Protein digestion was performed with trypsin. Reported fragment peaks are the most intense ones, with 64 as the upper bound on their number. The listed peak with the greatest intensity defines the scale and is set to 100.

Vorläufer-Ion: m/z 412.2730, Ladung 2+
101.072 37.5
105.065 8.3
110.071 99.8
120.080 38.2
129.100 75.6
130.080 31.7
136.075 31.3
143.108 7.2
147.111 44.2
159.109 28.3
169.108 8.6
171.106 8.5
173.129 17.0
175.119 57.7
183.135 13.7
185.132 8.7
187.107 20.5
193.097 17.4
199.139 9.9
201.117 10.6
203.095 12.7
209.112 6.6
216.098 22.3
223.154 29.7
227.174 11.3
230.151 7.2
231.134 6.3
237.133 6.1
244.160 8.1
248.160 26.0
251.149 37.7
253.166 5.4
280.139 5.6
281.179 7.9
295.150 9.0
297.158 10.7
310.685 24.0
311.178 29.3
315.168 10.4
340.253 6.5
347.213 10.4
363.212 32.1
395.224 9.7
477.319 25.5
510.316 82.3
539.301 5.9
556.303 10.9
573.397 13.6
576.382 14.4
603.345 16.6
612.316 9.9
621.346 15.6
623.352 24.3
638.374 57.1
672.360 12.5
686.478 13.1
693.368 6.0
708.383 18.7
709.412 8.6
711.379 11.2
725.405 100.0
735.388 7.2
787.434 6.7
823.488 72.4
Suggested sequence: HLILVTK 95%
PTMs: none
Elemental formula: C39H70N10O9
Mass error: -1.5 ppm
Bonds covered: 5 of 6
Specificity: one end was not made by the enzyme
Stretches of unproven order: none
Marked peaks: y1 at 147.111; y2 at 248.160; y5 at 573.397; y6 at 686.478; b2 at 251.149; b4 at 477.319; b5 at 576.382; y2-H2O at 230.151; y2-NH3 at 231.134; a2 at 223.154; immonium H at 110.071